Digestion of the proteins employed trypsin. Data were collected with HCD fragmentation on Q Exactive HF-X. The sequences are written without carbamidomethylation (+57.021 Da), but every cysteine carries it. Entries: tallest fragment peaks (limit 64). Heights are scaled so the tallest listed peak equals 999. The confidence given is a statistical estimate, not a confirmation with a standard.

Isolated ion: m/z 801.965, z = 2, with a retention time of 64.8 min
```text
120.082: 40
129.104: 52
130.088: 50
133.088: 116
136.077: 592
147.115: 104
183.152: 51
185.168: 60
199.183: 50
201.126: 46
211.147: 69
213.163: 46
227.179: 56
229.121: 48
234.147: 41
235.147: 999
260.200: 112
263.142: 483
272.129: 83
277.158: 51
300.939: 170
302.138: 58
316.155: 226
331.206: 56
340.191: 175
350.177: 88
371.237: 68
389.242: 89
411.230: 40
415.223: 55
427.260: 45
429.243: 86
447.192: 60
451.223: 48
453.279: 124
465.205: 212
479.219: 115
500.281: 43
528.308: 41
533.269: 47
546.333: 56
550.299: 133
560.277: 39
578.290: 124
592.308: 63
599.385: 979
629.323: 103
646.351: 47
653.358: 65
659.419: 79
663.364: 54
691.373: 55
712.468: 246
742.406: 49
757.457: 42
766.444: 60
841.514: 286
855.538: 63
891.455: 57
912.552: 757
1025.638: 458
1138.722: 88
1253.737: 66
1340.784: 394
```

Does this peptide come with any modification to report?
Modifications to report: none.

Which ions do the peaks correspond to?
y1 +K (147.115) | y2 +L (260.200) | y3 +E (389.242) | y5 +PI (599.385) | y6 +I (712.468) | y7 +E (841.514) | y8 +A (912.552) | y9 +L (1025.638) | y10 +L (1138.722) | y12 +SD (1340.784) | b2 +YV (263.142) | b3 +S (350.177) | b4 +D (465.205) | b5 +L (578.290) | b6 +L (691.373) | b8 +AE (891.455) | y1-H2O (129.104) | y1-NH3 (130.088) | y3-H2O (371.237) | b4-H2O (447.192) | b5-H2O (560.277) | a2 (235.147) | a5 (550.299) | int IP-CO (183.152) | int LL-CO (199.183) | int DL-CO (201.126) | int IP (211.147) | int LL (227.179) | int DL (229.121) | int VSD (302.138) | int SDL (316.155) | int EIP (340.191) | int AEIP (411.230) | int VSDL (415.223) | int LLAE (427.260) | int SDLL (429.243) | int EIPI (453.279) | imm(Y) (136.077)

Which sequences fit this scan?
YVSDLLAEIPIELK (0.99)